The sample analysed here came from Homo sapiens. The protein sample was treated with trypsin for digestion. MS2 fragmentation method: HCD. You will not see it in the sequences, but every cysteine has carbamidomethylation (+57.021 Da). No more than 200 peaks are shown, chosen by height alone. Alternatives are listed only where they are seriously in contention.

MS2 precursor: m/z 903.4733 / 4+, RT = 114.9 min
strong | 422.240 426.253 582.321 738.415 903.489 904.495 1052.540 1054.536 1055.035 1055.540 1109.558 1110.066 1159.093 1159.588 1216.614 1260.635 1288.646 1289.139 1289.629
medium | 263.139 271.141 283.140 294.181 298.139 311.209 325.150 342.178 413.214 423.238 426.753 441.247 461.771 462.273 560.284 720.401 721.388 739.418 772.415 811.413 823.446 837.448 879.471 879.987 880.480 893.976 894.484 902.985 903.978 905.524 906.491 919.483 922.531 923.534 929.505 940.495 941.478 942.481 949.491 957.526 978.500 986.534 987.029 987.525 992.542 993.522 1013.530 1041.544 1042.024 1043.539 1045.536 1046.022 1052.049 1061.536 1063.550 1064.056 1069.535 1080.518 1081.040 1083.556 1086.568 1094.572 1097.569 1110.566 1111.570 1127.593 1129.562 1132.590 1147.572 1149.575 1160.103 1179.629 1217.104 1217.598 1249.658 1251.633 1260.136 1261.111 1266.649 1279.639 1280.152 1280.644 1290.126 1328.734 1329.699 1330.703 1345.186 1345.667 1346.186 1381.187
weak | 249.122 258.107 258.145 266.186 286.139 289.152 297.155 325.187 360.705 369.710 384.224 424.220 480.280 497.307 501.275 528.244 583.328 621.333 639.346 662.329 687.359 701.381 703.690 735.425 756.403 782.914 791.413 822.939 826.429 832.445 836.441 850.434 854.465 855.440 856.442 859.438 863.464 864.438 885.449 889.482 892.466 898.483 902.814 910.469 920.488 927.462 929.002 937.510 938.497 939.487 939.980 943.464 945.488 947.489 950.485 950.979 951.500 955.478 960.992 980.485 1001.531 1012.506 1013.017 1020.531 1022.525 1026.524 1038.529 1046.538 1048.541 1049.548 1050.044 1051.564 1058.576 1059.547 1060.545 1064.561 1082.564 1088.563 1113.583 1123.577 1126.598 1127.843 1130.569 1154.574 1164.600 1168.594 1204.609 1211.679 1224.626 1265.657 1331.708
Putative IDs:
1. QNVVPTVLALGSDVDMDVLTTLSLGDRAAVFHEK	0.99
Modified residues: none
Elemental formula: C158H260N42O52S
Calculated mass: 3609.8712 Da
Error: -2.0 ppm
Explained intensity: 44%
Organism: Homo sapiens
Measured neutral mass: 3609.864 Da
Assigned peaks:
1289.14 y24^2+ isotope
1288.65 y24^2+
738.42 b7
1289.63 y24^2+ 2nd isotope
1109.56 y20^2+
1110.07 y20^2+ isotope
1054.54 y9-H2O
1260.64 y23^2+ isotope
1159.59 y21^2+ isotope
1159.09 y21^2+
1216.61 y22^2+
1055.54 y9-H2O isotope
1290.13 y24^2+ 3rd isotope
922.53 b9
1052.05 y19^2+
1260.14 y23^2+
986.53 y18^2+
879.47 y16^2+
1329.70 y12
1345.19 y25^2+
1110.57 y20^2+ 2nd isotope
1279.64 y24-H2O^2+
739.42 b7 isotope
441.25 b4
1280.15 y24-H2O^2+ isotope
423.24 b4-H2O
987.03 y18^2+ isotope
1280.64 y24-H2O^2+ 2nd isotope
940.50 y8-NH3
720.40 b7-H2O
923.53 b9 isotope
560.28 y4
721.39 b7-NH3
772.42 y14^2+
1129.56 y10
987.53 y18^2+ 2nd isotope
342.18 b3
1330.70 y12 isotope
1043.54 y19-NH3^2+
957.53 y8
325.15 b3-NH3
413.21 y3
1251.63 y23-NH3^2+
905.52 b9-NH3
811.41 y22^3+
1224.63 y11-H2O
424.22 b4-NH3
1130.57 y10 isotope
286.14 LGD internal
1331.71 y12 2nd isotope
822.94 y15^2+
621.33 b6-H2O
639.35 b6
258.15 y2-H2O
859.44 y24^3+
1123.58 y32^3+
929.00 y17^2+